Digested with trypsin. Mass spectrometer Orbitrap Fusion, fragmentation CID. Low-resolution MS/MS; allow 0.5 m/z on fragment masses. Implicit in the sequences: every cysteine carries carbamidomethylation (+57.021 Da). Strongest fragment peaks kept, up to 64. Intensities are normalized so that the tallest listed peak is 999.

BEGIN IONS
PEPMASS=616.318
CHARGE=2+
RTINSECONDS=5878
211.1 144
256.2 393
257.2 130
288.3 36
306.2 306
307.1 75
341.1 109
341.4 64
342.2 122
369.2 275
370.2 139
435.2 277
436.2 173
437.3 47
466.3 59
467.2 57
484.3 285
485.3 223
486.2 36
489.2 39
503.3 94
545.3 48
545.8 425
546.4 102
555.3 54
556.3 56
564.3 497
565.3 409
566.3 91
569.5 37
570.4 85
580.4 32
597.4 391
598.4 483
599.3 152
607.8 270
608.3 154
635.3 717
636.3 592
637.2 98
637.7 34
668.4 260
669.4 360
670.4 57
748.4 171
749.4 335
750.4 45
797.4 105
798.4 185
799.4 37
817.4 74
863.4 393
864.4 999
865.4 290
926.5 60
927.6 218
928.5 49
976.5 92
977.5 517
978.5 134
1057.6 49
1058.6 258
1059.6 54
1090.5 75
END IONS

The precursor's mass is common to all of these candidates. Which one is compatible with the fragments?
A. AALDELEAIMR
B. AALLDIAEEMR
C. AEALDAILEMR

B, namely AALLDIAEEMR. Matched b and y ions stand at 8 for A, 18 for B and 6 for C.

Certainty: almost certain, 99%
Peaks accounted for:
256.2 b3
288.3 y2-H2O
306.2 y2
369.2 b4
435.2 y3
466.3 b5-H2O
484.3 b5
545.8 y9^2
564.3 y4
597.4 b6
608.3 prec-NH3^2
635.3 y5
668.4 b7
748.4 y6
797.4 b8
863.4 y7
926.5 b9
976.5 y8
1057.6 b10